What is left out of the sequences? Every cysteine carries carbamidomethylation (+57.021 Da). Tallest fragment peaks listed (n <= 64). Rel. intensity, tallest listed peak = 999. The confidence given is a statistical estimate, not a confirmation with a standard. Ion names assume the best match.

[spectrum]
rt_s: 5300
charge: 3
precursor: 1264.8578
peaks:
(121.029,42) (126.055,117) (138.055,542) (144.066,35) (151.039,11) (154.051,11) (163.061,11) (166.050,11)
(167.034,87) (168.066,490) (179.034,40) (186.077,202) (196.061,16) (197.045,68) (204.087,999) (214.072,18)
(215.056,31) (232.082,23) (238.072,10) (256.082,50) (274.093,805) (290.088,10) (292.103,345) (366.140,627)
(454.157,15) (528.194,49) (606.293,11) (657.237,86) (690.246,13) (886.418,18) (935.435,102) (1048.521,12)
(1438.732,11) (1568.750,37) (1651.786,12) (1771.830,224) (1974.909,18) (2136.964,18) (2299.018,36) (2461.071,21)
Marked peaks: 138.055 = oxonium HexNAc fragment | 144.066 = oxonium HexNAc fragment | 168.066 = oxonium HexNAc-2H2O | 186.077 = oxonium HexNAc-H2O | 204.087 = oxonium HexNAc | 366.140 = oxonium HexHexNAc | 528.194 = oxonium Hex2HexNAc | 606.293 = y5 | 886.418 = Y1^2 | 935.435 = y8 | 1048.521 = y9 | 1568.750 = Y0 | 1771.830 = Y1 | 1974.909 = Y2 | 2136.964 = Y3 | 2299.018 = Y4 | 2461.071 = Y5
Shortlist:
* AFNSTLPTMAQMEK plus an N-glycan near 2223 Da; its composition is open, taking the precursor as the M+1 isotope peak 90%
Neutral mass: 3791.552 Da

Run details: Origin (species): Homo sapiens. A375 cells labeled with Siglec-9-APEX2-Fc or mutant bait (biotin-phenol/H2O2), lysed, biotinylated proteins enriched on streptavidin beads, on-bead trypsin digestion, C18 StageTip desalting; label-free LC-MS/MS on Q Exactive. Sample details: strain: A375 melanoma cell line; material: cells; extract: streptavidin enrichment of biotinylated proteins. Digestion enzyme: trypsin. Instrument used: Q Exactive. Fragmentation used: HCD.